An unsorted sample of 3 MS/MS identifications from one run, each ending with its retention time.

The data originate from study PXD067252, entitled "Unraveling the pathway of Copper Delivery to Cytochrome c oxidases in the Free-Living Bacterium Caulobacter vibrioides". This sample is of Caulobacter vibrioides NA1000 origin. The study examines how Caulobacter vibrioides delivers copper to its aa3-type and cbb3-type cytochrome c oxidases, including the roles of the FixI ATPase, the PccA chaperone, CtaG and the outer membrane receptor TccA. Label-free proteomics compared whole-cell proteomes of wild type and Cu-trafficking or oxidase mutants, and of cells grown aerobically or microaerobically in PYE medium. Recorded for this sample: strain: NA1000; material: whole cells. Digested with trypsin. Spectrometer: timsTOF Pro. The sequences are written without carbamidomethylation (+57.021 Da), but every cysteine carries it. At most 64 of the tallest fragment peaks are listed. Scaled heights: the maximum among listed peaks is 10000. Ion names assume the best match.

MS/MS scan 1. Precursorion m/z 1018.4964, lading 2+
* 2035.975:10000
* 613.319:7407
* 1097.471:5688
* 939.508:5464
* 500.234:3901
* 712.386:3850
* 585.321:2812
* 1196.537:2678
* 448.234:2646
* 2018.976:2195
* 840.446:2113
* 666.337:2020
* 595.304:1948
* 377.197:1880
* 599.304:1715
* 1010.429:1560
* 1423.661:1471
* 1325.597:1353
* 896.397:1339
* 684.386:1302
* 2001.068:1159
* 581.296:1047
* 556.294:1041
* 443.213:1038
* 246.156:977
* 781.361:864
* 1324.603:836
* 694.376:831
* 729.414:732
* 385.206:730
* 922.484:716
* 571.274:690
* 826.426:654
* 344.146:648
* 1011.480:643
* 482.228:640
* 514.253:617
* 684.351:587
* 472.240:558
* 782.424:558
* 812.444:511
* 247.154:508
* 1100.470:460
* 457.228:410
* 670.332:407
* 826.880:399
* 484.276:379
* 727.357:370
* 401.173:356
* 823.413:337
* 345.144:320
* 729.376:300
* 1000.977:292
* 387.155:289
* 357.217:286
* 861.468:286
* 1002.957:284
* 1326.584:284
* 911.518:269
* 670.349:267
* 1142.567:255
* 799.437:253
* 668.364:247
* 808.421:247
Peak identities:
y2 +AR 246.156
y3 +M 377.197
y4 +A 448.234
y5 +F 595.304
y6 +A 666.337
y7 +D 781.361
y8 +D 896.397
y9 +N 1010.429
y10 +S 1097.471
y11 +V 1196.537
y12 +Q 1324.603
y13 +V 1423.661
b4 385.206
b5 +D 500.234
b6 +I 613.319
b7 +V 712.386
b8 +Q 840.446
b9 +V 939.508
b5-H2O 482.228
b7-H2O 694.376
b8-NH3 823.413
b9-NH3 922.484
a5 472.240
a6 585.321
a9 911.518
precursor 2035.975
int IDD 344.146
int VIDD 443.213
int IDDI 457.228
y12 isotope 1325.597
Best candidate: GVIDDIVQVSNDDAFAMAR (99%)
Eluted at 44.6 min

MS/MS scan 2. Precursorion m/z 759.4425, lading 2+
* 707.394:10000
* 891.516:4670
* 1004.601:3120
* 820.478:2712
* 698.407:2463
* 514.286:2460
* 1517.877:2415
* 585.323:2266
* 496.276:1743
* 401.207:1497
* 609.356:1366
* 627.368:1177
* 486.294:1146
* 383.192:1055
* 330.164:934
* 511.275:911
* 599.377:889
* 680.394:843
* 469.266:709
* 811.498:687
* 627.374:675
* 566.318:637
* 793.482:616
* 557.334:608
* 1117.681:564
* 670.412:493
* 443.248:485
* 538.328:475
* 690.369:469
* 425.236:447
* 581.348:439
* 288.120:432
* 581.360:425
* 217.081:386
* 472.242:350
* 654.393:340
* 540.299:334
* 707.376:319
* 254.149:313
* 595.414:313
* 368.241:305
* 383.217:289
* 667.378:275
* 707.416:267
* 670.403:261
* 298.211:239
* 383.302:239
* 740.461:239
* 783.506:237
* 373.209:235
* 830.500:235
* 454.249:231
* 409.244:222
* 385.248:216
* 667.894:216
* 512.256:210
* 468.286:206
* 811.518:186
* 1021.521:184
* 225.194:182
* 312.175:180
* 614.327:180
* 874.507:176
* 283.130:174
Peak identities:
y2 +HR 312.175
y3 +A 383.217
y4 +A 454.249
y5 +G 511.275
y7 +PV 707.394
y8 +L 820.478
y9 +A 891.516
y10 +L 1004.601
y11 +L 1117.681
y13^2+ +SE 667.378
b4 401.207
b5 +L 514.286
b6 +L 627.374
b7 +A 698.407
b8 +L 811.498
y7-NH3 690.369
b3-H2O 254.149
b4-H2O 383.192
b5-H2O 496.276
b6-H2O 609.356
b7-H2O 680.394
b8-H2O 793.482
a4 373.209
a5 486.294
a6 599.377
a7 670.412
precursor 1517.877
int SE 217.081
int ASE 288.120
int LLA 298.211
int SEL 330.164
int SELL 443.248
Best candidate: LASELLALPVGAAHR (99%)
Eluted at 38.5 min

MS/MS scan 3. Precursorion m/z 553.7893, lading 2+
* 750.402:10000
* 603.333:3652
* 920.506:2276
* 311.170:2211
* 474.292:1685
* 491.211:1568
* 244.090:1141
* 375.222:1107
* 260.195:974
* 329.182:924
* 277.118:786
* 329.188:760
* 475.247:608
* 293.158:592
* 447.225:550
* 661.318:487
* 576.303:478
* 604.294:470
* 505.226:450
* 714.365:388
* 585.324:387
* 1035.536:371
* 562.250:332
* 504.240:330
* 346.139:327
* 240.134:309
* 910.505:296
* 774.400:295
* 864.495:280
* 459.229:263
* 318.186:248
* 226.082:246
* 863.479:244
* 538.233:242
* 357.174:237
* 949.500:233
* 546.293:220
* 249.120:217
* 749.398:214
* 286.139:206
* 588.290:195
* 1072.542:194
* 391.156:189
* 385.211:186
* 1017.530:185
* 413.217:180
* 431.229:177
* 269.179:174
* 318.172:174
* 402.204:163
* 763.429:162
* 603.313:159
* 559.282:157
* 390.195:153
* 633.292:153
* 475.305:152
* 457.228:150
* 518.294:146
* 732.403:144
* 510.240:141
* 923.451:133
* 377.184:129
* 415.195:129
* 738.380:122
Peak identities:
y2 +LK 260.195
y3 +D 375.222
y4 +V 474.292
y5 +E 603.333
y6 +F 750.402
y7 +L 863.479
y8 +G 920.506
y9 +D 1035.536
b3 +ADG 244.090
b4 +L 357.174
b5 +F 504.240
b6 +E 633.292
y5-H2O 585.324
y6-H2O 732.403
y9-H2O 1017.530
b3-H2O 226.082
a4 329.182
int FE-CO 249.120
int FE 277.118
int DGL 286.139
int GLFE 447.225
int EVDL 457.228
int FEVD 491.211
Best candidate: ADGLFEVDLK (99%)
Eluted at 38.9 min